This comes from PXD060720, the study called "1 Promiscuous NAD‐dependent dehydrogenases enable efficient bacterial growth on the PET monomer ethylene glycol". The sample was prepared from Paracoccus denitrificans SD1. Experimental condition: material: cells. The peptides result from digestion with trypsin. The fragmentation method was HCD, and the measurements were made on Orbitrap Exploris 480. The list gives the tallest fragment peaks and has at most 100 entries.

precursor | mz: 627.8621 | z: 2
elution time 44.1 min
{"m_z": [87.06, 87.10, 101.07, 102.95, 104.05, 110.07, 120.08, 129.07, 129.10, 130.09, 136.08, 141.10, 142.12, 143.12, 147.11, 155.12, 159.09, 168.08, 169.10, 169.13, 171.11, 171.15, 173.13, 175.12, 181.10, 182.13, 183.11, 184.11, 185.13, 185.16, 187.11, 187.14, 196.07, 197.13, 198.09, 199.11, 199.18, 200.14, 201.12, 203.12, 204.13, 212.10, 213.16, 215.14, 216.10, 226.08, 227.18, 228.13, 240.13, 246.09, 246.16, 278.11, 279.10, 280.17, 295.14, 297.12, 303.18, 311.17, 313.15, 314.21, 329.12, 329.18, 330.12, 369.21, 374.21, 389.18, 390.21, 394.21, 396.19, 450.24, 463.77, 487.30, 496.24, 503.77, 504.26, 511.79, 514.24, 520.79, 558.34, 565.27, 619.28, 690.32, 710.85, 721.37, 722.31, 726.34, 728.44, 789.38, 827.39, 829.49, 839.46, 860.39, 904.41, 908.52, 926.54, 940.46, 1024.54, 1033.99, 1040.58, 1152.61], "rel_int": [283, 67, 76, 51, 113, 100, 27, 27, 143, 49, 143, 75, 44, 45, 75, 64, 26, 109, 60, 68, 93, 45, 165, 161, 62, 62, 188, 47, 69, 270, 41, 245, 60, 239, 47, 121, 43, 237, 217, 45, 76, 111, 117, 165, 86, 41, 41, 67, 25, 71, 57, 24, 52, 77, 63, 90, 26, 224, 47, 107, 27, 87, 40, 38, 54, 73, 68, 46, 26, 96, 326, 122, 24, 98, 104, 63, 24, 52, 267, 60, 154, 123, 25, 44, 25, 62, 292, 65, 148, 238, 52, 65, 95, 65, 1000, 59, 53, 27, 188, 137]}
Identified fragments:
| m/z | ion |
|---|---|
| 175.12 | y1 +R |
| 246.16 | y2 +A |
| 374.21 | y3 +Q |
| 487.30 | y4 +L |
| 558.34 | y5 +A |
| 728.44 | y7 +VA |
| 829.49 | y8 +T |
| 926.54 | y9 +P |
| 463.77 | y9++ |
| 1040.58 | y10 +N |
| 520.79 | y10++ |
| 215.14 | b2 +LT |
| 329.18 | b3 +N |
| 908.52 | y9-H2O |
| 511.79 | y10-H2O++ |
| 197.13 | b2-H2O |
| 311.17 | b3-H2O |
| 187.14 | a2 |
| 295.14 | int TNP-H2O |
| 313.15 | int TNP |
| 369.21 | int PTVA |
| 87.06 | immonium N |
| 101.07 | immonium Q |
Best hit: LTNPTVAALQAR, confident
Chemical formula: C54H95N17O17
Monoisotopic mass: 1253.7092 Da
Mass error: +0.4 ppm
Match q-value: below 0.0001
Organism: Paracoccus denitrificans